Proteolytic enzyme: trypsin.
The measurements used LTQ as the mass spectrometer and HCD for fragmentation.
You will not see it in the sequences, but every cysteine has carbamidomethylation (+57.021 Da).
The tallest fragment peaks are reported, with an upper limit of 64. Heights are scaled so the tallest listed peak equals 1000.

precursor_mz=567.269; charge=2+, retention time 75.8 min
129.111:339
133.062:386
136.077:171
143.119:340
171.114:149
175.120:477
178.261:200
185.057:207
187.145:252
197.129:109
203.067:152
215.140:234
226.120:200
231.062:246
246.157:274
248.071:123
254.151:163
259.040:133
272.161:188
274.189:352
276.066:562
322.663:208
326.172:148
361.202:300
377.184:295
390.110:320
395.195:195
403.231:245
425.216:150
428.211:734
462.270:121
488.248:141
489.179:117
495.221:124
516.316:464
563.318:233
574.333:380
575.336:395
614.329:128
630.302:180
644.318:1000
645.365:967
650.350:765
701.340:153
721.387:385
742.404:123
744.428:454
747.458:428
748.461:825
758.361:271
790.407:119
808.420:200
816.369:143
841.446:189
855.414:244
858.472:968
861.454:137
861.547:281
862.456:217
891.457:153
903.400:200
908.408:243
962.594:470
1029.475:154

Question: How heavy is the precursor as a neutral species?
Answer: Subtract 1.00728 from the m/z and multiply the result by 2: 1132.523 Da.

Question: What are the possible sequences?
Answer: DCNVEIEVR - 0.99

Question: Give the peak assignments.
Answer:
175.120 → y1
248.071 → a2
274.189 → y2
276.066 → b2
390.110 → b3
403.231 → y3
489.179 → b4
516.316 → y4
645.365 → y5
744.428 → y6
841.446 → y7-NH3
858.472 → y7